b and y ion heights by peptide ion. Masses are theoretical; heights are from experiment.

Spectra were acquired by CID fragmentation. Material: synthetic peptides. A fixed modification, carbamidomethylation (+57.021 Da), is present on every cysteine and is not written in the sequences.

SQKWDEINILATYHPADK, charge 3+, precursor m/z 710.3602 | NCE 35
- 1298.67 [3] b11
- 1242.65 [3] y11
- 1227.64 [8] b10
- 1114.55 [14] b9
- 1015.52 [53] y9
- 1001.47 [31] b8
- 991.98 [31] b17^2+
- 957.49 [56] y16^2+
- 934.47 [42] b16^2+
- 902.44 [75] y8
- 898.95 [58] b15^2+
- 893.44 [44] y15^2+
- 887.43 [25] b7
- 850.43 [28] b14^2+
- 831.40 [53] y7
- 800.40 [25] y14^2+
- 781.90 [11] b13^2+
- 774.34 [19] b6
- 742.89 [11] y13^2+
- 730.35 [19] y6
- 700.36 [17] b12^2+
- 678.37 [100] y12^2+
- 649.84 [11] b11^2+
- 645.30 [25] b5
- 621.83 [19] y11^2+
- 614.32 [22] b10^2+
- 567.29 [19] y5
- 564.81 [8] y10^2+
- 557.78 [36] b9^2+
- 530.27 [8] b4
- 508.26 [11] y9^2+
- 501.24 [11] b8^2+
- 451.72 [17] y8^2+
- 444.22 [3] b7^2+
- 430.23 [33] y4
- 416.20 [6] y7^2+
- 387.67 [8] b6^2+
- 365.68 [3] y6^2+
- 284.15 [6] y5^2+
- 262.14 [6] y2
- 216.10 [3] b2

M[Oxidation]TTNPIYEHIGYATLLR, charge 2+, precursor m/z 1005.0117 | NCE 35
- 1834.90 [12] b16
- 1659.89 [8] y14
- 1545.84 [58] y13
- 1507.69 [8] b13
- 1448.79 [8] y12
- 1436.65 [12] b12
- 1335.71 [58] y11
- 1273.59 [8] b11
- 1216.57 [38] b10
- 1172.64 [54] y10
- 1103.48 [17] b9
- 1043.60 [71] y9
- 966.42 [21] b8
- 931.49 [21] y16^2+
- 906.54 [46] y8
- 880.97 [33] y15^2+
- 861.41 [8] b15^2+
- 837.38 [17] b7
- 830.45 [25] y14^2+
- 804.87 [4] b14^2+
- 793.46 [100] y7
- 773.42 [62] y13^2+
- 754.35 [8] b13^2+
- 736.44 [21] y6
- 718.83 [8] b12^2+
- 674.32 [4] b6
- 668.36 [8] y11^2+
- 637.30 [4] b11^2+
- 608.79 [8] b10^2+
- 573.37 [17] y5
- 561.23 [8] b5
- 502.33 [21] y4
- 464.18 [4] b4
- 401.29 [8] y3

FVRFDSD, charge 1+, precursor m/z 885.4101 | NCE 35
- 752.37 [22] b6
- 738.34 [3] y6
- 665.34 [100] b5
- 639.27 [4] y5
- 550.31 [3] b4
- 403.25 [8] b3